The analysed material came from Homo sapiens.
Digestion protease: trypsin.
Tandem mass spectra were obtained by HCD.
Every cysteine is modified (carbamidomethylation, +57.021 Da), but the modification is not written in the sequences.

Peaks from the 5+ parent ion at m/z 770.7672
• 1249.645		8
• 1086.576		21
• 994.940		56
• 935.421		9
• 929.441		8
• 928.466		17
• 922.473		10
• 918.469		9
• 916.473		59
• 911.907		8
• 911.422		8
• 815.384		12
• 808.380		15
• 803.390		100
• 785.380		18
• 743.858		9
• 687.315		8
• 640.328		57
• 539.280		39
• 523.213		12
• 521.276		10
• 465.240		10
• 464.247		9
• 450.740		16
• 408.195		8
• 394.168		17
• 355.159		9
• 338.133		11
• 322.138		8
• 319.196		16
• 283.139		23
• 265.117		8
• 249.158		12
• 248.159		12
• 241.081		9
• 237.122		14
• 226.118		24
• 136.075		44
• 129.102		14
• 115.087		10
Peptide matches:
1) QGPQEQWFRFSIEEEDPKMHTYGIIYTGYATK - very likely
Modifications: none
Molecular formula: C176H253N43O53S
Protein's organism: Homo sapiens
Measured neutral mass: 3848.800 Da
Peaks accounted for: y1-H2O (129.102), immonium Y (136.075), PQ internal (226.118), TY-CO internal (237.122), y2 (248.159), TY internal (265.117), b3 (283.139), y3 (319.196), TYG internal (322.138), PQE internal (355.159), b4-NH3 (394.168), y4-H2O (464.247), b5-NH3 (523.213), y5 (539.280), y6 (640.328), b11-H2O++ (687.315), b12-H2O++ (743.858), y7-H2O (785.380), y7 (803.390), b13-H2O++ (808.380), y8 (916.473), y16++ (922.473), b16-H2O++ (994.940), y10 (1086.576), y11 (1249.645)